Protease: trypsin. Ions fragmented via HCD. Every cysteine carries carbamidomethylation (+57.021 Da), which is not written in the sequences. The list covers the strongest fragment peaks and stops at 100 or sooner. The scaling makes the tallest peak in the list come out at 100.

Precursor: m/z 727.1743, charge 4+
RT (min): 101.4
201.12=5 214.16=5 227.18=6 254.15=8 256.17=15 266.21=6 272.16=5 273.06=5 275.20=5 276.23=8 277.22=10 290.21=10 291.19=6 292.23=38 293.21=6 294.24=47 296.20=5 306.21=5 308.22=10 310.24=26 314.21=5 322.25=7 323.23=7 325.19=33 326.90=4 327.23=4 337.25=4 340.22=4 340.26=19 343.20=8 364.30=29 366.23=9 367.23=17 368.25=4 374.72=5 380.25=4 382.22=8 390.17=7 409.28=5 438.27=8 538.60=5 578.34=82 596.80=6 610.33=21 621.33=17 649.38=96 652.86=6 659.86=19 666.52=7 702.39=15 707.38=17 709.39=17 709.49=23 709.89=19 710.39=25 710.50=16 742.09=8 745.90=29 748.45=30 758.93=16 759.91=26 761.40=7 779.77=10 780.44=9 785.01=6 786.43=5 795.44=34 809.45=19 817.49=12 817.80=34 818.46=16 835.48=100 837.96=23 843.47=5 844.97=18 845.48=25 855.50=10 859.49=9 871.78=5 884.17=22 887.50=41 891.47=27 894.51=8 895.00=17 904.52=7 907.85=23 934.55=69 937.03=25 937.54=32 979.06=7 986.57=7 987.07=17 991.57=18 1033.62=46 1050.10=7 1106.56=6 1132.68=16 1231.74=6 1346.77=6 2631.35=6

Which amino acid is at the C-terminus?
That is lysine (K).

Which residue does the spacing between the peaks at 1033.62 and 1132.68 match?
The peaks are 99.06 apart, matching valine (V) with residue mass 99.07.

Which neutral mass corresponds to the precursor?
Applying (m/z − 1.00728) × 4 yields 2904.668 Da.

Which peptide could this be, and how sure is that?
ALASILLQDHIRDLDVVVVSVAGAFRK (confident)

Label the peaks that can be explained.
m/z 201.12: internal-SI
m/z 227.18: internal-IL
m/z 254.15: internal-LAS-H2O
m/z 256.17: b3
m/z 272.16: internal-LAS
m/z 296.20: internal-SIL-H2O
m/z 314.21: internal-SIL
m/z 325.19: b4-H2O
m/z 340.26: internal-ILL
m/z 343.20: b4
m/z 374.72: y7++
m/z 438.27: b5-H2O
m/z 578.34: y5
m/z 649.38: y6
m/z 742.09: y20+++
m/z 748.45: y7
m/z 779.77: y21+++
m/z 780.44: b14++
m/z 818.46: y8-NH3
m/z 835.48: y8
m/z 837.96: b15++
m/z 884.17: y24+++
m/z 887.50: b16++
m/z 907.85: y25+++
m/z 934.55: y9
m/z 937.03: b17++
m/z 937.54: b17++ M+1
m/z 986.57: b18++
m/z 1033.62: y10
m/z 1132.68: y11
m/z 1231.74: y12
m/z 1346.77: y13

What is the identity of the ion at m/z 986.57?
The peak at m/z 986.57 is the ion b18++, which here means the first 18 residues (ALASILLQDHIRDLDVVV), charge 2+.